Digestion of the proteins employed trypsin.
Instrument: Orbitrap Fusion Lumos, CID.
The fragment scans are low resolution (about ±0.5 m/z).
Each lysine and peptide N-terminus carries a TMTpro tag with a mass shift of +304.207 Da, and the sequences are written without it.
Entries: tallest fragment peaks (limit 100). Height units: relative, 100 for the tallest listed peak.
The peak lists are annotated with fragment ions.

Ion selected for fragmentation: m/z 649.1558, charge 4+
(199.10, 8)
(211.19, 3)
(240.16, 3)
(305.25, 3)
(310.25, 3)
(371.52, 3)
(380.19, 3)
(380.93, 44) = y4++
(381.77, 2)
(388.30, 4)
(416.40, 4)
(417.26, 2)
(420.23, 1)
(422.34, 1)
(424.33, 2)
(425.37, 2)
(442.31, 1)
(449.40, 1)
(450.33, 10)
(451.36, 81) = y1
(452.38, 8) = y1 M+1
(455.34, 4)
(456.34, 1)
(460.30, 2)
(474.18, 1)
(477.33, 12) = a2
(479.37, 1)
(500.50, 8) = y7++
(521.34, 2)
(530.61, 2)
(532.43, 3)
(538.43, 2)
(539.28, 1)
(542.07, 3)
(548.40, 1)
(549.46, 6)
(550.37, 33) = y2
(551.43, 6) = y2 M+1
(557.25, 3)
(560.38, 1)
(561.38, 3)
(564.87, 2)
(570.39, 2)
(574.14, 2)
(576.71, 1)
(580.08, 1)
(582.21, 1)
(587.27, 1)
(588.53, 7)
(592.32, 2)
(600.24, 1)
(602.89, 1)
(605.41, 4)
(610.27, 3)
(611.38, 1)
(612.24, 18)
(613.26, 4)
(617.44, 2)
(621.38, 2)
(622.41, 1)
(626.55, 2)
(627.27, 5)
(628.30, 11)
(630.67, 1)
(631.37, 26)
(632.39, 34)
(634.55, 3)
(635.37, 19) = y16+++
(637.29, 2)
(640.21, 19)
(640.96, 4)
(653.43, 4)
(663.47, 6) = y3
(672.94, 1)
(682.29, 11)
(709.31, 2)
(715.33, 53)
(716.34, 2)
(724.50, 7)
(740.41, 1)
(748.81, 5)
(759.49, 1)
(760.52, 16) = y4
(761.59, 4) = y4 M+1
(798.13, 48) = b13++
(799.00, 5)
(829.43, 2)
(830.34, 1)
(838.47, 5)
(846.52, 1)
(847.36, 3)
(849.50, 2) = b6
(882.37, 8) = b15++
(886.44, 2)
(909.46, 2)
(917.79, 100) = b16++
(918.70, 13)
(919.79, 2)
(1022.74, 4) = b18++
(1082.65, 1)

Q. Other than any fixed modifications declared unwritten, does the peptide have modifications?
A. Negative.

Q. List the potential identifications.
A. TVVSSAPLVHTVVPAAPLVK, 99%

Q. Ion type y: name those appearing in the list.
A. y1, y2, y3, y4, y7 and y16.

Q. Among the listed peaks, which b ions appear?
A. b6, b13, b15, b16 and b18.

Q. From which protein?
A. MIP13928p (CG13059-RA, C9QNW6), residues 121 to 140; number of other genes with the same peptide: 1.

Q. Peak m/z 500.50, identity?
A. m/z 500.50 corresponds to y7++, i.e. the last 7 residues (PAAPLVK), charge 2+.